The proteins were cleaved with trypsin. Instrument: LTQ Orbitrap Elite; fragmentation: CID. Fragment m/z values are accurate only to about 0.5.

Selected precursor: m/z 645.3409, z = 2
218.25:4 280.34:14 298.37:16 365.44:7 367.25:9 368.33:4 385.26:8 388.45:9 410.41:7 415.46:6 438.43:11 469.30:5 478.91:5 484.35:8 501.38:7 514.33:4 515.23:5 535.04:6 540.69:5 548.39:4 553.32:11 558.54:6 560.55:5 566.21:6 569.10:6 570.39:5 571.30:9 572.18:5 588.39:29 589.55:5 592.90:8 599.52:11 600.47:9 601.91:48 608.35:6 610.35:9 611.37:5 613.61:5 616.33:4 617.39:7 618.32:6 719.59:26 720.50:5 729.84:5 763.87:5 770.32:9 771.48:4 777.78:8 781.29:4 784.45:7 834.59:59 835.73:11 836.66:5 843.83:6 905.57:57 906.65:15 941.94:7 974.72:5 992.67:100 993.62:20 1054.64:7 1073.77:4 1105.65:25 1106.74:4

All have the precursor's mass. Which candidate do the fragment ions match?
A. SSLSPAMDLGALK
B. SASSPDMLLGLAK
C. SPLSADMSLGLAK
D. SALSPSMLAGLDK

The peptide is SPLSADMSLGLAK (C).

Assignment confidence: firm, 99%
Fragment annotation:
- 218.25: y2
- 280.34: b3-H2O
- 298.37: b3
- 367.25: b4-H2O
- 385.26: b4
- 388.45: y4
- 438.43: b5-H2O
- 484.35: y5-NH3
- 501.38: y5
- 553.32: b6-H2O or y11²⁺
- 570.39: y6-H2O
- 571.30: b6
- 588.39: y6
- 589.55: y6 isotope
- 601.91: y12²⁺
- 719.59: y7
- 720.50: y7 isotope
- 834.59: y8
- 835.73: y8 isotope
- 905.57: y9
- 906.65: y9 isotope
- 974.72: y10-H2O
- 992.67: y10
- 993.62: y10 isotope
- 1054.64: b11-H2O
- 1105.65: y11
- 1106.74: y11 isotope